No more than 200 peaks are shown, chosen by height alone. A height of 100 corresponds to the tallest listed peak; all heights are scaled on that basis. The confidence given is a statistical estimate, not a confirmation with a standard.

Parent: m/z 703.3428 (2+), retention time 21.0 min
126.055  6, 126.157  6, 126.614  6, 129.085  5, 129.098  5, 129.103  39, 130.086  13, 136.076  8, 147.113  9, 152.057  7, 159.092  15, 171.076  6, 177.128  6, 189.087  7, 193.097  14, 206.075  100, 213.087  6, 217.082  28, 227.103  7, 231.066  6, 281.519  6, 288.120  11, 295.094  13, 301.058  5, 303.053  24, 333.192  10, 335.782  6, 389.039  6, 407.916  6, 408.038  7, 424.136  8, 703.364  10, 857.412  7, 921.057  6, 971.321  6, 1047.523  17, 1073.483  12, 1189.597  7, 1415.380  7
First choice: SEAATAQREEWK
Confidence: high, 90%
Lower-ranked matches: nothing close
Modifications: none; Monoisotopic mass: 1404.6634 Da; Share of listed intensity explained: 36%; Cleavages seen: 5 of 11; Protein's organism: Homo sapiens; Measured neutral mass: 1404.671 Da; Cleavage: one end was not made by the enzyme; Order not fixed by the main ion series: S1-E2, T5-E10
Annotated peaks: 129.103 y1-H2O | 130.086 y1-NH3 | 147.113 y1 | 159.092 imm. W | 189.087 a2 | 217.082 b2 | 288.120 b3 | 333.192 y2 | 1047.523 y8 | 1073.483 b10 | 1189.597 y10

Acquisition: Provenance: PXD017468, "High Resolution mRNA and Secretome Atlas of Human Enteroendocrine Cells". The material is from Homo sapiens. Recorded for this sample: material: organoid conditioned medium; treatment: forskolin; dose: 10 µM; time: 24 h secretion after 5 days differentiation; extract: 10 kDa filtrate, endogenous peptides. Digestion was done with trypsin. Fragmentation by HCD; spectra measured on Q Exactive HF.